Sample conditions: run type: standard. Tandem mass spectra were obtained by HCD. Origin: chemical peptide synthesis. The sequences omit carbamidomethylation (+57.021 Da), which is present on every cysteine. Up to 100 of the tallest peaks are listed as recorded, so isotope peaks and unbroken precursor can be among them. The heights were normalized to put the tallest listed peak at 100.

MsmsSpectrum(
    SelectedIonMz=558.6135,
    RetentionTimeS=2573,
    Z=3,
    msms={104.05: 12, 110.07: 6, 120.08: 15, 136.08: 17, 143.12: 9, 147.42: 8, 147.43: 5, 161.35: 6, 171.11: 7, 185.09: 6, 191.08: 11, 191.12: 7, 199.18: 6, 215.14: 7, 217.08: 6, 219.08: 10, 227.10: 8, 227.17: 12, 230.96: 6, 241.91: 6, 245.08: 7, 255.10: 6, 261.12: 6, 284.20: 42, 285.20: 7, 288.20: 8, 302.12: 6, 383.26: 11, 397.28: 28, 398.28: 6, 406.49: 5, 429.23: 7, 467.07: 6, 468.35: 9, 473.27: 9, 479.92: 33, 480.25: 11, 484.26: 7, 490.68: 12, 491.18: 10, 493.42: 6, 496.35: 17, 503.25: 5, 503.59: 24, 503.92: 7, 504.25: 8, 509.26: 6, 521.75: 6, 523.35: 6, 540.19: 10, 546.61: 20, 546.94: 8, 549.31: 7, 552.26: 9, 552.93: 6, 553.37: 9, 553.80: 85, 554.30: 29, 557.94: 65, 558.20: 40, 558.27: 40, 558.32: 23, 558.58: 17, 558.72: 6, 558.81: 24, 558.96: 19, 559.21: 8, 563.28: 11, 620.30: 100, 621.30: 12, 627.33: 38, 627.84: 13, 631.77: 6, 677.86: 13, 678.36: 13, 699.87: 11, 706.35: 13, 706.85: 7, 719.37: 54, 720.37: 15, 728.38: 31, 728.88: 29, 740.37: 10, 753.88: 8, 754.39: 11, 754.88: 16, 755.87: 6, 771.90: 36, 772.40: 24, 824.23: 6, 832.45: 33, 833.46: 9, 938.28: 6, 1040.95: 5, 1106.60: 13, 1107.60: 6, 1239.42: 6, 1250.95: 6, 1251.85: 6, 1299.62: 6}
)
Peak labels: [(288.20, "y2"), (740.37, "y6"), (1106.60, "y10"), (553.80, "y10 2+"), (627.33, "y11 2+"), (677.86, "y12 2+"), (728.38, "y13 2+"), (771.90, "y14 2+"), (219.08, "b2"), (302.12, "b3-H2O"), (620.30, "b12-H2O 2+"), (191.08, "a2"), (104.05, "imm M"), (110.07, "imm H"), (120.08, "imm F"), (554.30, "y10 2+ isotope"), (627.84, "y11 2+ isotope"), (678.36, "y12 2+ isotope"), (728.88, "y13 2+ isotope"), (772.40, "y14 2+ isotope"), (1107.60, "y10 isotope")]
Interpretation: MSTTFPGLVHDAEIR, probability 99%
Modifications: none
Explained intensity: 34%
Observed mass: 1672.819 Da
Order not fixed by the main ion series: P6-V9, H10-E13, I14-R15